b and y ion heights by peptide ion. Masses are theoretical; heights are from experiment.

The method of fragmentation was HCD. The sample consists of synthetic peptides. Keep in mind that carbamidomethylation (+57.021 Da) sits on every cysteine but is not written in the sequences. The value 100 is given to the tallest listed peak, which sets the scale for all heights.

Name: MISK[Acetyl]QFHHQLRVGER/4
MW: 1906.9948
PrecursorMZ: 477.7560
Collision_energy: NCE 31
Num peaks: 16
175.119 5 y1
245.132 4 b2
365.222 2 y6 2+
377.876 1 y9 3+
429.251 5 y7 2+
460.251 2 y4
469.585 3 y11 3+
497.781 25 y8 2+
526.287 14 y12 3+
555.297 100 y13 3+
566.310 21 y9 2+
592.992 27 y14 3+
639.844 28 y10 2+
703.874 40 y11 2+
788.926 5 y12 2+
832.442 10 y13 2+

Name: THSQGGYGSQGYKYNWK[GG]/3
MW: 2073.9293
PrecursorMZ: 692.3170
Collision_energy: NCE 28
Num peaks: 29
239.114 100 b2
261.156 90 y1
326.146 16 b3
366.159 5 b7 2+
394.670 8 b8 2+
438.186 12 b9 2+
447.235 38 y2
454.204 9 b4
530.726 11 b11 2+
536.764 8 y7 2+
561.278 8 y3
568.247 21 b6
644.309 5 y9 2+
724.341 12 y4
731.311 26 b7
754.352 14 y11 2+
757.837 12 b14 2+
788.332 27 b8
811.373 7 y13 2+
814.858 43 b15 2+
852.436 29 y5
875.364 28 b9
907.898 36 b16 2+
918.919 27 y15 2+
1003.423 9 b10
1015.500 20 y6
1060.444 13 b11
1072.521 52 y7
1223.508 13 b12

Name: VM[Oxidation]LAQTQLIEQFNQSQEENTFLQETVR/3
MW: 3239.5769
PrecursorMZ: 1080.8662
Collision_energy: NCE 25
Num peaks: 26
175.119 44 y1
247.111 33 b2
274.187 11 y2
360.195 33 b3
375.235 44 y3
431.232 33 b4
504.278 56 y4
559.291 22 b5
632.336 100 y5
745.420 89 y6
788.397 33 b7
892.489 78 y7
901.481 56 b8
911.932 11 y15 2+
985.466 11 y16 2+
993.536 56 y8
1014.565 56 b9
1049.495 33 y17 2+
1107.579 56 y9
1114.017 11 y18 2+
1143.608 33 b10
1236.622 67 y10
1271.666 11 b11
1365.664 44 y11
1493.723 22 y12
1580.755 33 y13

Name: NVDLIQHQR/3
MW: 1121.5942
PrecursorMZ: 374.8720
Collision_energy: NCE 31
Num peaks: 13
175.119 30 y1
214.119 7 b2
220.622 14 y3 2+
284.651 11 y4 2+
303.178 43 y2
341.193 40 y5 2+
397.735 25 y6 2+
440.236 78 y3
455.249 31 y7 2+
568.295 100 y4
681.379 47 y5
794.463 4 y6
909.490 2 y7

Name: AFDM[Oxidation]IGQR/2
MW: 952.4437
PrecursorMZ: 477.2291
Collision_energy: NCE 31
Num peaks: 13
175.119 23 y1
219.113 31 b2
303.178 8 y2
310.663 2 y5 2+
334.140 31 b3
360.199 93 y3
368.176 7 y6 2+
441.711 11 y7 2+
473.283 57 y4
481.175 11 b4
620.318 36 y5
735.345 100 y6
882.414 6 y7

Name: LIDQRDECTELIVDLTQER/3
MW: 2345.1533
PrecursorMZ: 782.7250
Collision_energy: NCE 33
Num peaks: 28
175.119 12 y1
227.175 16 b2
304.162 6 y2
342.202 3 b3
432.220 11 y3
435.719 2 b7 2+
515.735 3 b8 2+
533.268 26 y4
566.259 5 b9 2+
626.362 3 b5
630.780 27 b10 2+
646.352 43 y5
687.322 8 b11 2+
741.389 3 b6
761.379 72 y6
860.447 100 y7
870.432 9 b7
938.957 4 y15 2+
973.531 43 y8
1002.986 4 y16 2+
1030.462 7 b8
1060.500 8 y17 2+
1086.615 15 y9
1131.510 6 b9
1215.658 3 y10
1260.552 36 b10
1373.637 18 b11
1486.721 3 b12

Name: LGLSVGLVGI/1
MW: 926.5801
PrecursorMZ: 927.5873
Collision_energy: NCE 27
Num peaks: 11
284.197 16 b3
288.192 24 y3
371.229 24 b4
458.297 16 y5
470.297 26 b5
527.319 49 b6
557.366 24 y6
640.403 100 b7
739.471 84 b8
796.493 29 b9
814.503 12 y9

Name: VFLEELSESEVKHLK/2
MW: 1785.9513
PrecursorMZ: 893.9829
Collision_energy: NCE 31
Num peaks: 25
147.113 7 y1
247.144 100 b2
260.197 17 y2
360.228 28 b3
397.256 41 y3
489.271 17 b4
525.351 24 y4
585.330 7 y10 2+
618.313 21 b5
624.419 17 y5
649.851 7 y11 2+
714.372 17 y12 2+
731.397 7 b6
753.462 7 y6
764.388 3 b13 2+
770.914 31 y13 2+
820.930 7 b14 2+
840.494 31 y7
844.449 14 y14 2+
969.536 28 y8
1056.568 83 y9
1169.652 41 y10
1298.695 34 y11
1427.738 28 y12
1540.822 17 y13

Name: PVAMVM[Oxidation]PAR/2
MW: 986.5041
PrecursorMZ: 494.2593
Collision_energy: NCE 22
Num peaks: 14
175.119 2 y1
197.128 52 b2
268.166 17 b3
343.209 7 y3
396.199 5 y7 2+
399.206 8 b4
445.733 2 y8 2+
490.244 13 y4
498.274 4 b5
589.313 19 y5
645.310 5 b6
720.353 18 y6
791.390 100 y7
890.459 12 y8

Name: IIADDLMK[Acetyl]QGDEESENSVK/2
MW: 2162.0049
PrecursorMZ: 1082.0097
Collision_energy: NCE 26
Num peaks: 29
147.113 8 y1
227.175 21 b2
246.181 2 y2
298.213 6 b3
333.213 6 y3
413.239 3 b4
447.256 12 y4
528.266 36 b5
576.299 8 y5
641.350 16 b6
663.331 20 y6
696.318 2 y12 2+
761.838 3 y13 2+
772.391 17 b7
792.373 12 y7
921.416 18 y8
942.496 21 b8
968.926 11 y17 2+
1036.443 13 y9
1070.555 11 b9
1093.464 100 y10
1127.577 3 b10
1221.523 65 y11
1391.629 68 y12
1522.669 40 y13
1635.753 8 y14
1750.780 8 y15
1865.807 2 y16
1936.844 7 y17

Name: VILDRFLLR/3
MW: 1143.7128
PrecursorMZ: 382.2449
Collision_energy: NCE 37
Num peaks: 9
175.119 100 y1
213.160 8 b2
288.203 15 y2
352.732 69 y5 2+
401.287 17 y3
410.245 13 y6 2+
466.787 85 y7 2+
523.329 39 y8 2+
548.355 45 y4